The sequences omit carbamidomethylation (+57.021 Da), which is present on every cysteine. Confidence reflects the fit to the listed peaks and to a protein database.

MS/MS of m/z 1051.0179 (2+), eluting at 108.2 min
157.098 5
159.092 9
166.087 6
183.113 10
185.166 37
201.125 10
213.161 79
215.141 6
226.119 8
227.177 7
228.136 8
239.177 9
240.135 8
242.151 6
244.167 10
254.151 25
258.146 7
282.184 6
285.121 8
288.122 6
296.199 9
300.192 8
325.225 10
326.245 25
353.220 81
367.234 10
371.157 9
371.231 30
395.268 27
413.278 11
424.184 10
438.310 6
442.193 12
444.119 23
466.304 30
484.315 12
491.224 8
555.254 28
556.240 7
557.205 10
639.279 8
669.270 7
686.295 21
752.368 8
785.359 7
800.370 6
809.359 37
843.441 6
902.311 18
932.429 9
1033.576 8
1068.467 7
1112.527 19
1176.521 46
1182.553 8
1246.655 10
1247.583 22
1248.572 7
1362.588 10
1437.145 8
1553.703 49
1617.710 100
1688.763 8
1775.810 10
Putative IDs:
1) VIISAPSADAPM[Oxidation]FVMGVNHE - 80%
2) VIISAPSADAP[Oxidation]MFVMGVNHE - 15%
Positional isomers that this scan does not fully resolve.
Observed mass: 2100.021 Da
Labelled peaks under the best match:
internal-GV 157.098
internal-IS-H2O 183.113
a2 185.166
internal-IS 201.125
b2 213.161
internal-II 227.177
y2 285.121
b3 326.245
internal-PSAD 371.157
b4-H2O 395.268
b4 413.278
internal-PSADA 442.193
b5-H2O 466.304
b5 484.315
y5 555.254
y6-NH3 669.270
y6 686.295
y7 785.359
y15²⁺ 809.359
y8 932.429
y10-CH4SO 1112.527
y10 1176.521
y12 1362.588
y15-CH4SO 1553.703
y15 1617.710

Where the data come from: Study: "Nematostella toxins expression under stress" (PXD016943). Sample: Nematostella vectensis. Proteins were digested with trypsin. Mass spectrometer: Q Exactive. Fragmentation method: HCD.